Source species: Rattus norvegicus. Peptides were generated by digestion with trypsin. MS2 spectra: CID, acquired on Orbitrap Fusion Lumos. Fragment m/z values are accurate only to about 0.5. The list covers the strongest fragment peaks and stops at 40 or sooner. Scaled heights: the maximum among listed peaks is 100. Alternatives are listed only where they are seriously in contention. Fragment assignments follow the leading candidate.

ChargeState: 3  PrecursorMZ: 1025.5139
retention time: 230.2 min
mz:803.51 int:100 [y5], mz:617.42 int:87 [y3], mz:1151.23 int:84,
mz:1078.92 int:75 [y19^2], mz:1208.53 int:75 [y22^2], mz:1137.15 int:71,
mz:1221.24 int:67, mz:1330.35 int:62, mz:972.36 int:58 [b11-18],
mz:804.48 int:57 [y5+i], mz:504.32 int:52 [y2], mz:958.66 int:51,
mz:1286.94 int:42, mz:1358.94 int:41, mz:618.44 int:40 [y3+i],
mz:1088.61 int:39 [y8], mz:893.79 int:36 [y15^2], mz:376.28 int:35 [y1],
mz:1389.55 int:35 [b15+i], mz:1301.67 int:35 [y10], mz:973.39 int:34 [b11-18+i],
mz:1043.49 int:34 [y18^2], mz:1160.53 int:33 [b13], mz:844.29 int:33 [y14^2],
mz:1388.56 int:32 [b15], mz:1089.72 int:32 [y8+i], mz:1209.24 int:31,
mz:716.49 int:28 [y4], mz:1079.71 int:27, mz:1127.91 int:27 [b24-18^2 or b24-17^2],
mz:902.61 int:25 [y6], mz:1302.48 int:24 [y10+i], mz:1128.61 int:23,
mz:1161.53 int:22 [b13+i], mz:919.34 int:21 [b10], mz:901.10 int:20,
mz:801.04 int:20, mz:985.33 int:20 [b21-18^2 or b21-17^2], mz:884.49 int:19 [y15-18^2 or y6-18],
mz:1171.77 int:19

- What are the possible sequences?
  (+42.01)-SETGGGEDGSAGLEVSAVQNVADVSVLQK(+229.16) - 0.99

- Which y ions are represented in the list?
  y1, y2, y3, y4, y5, y6, y8, y10, y14, y15, y18, y19 and y22.

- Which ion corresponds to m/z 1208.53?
  The ion y22^2 accounts for m/z 1208.53: the last 22 residues (DGSAGLEVSAVQNVADVSVLQK), charge 2+.

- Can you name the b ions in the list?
  b10, b13 and b15.

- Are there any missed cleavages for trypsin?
  It has none.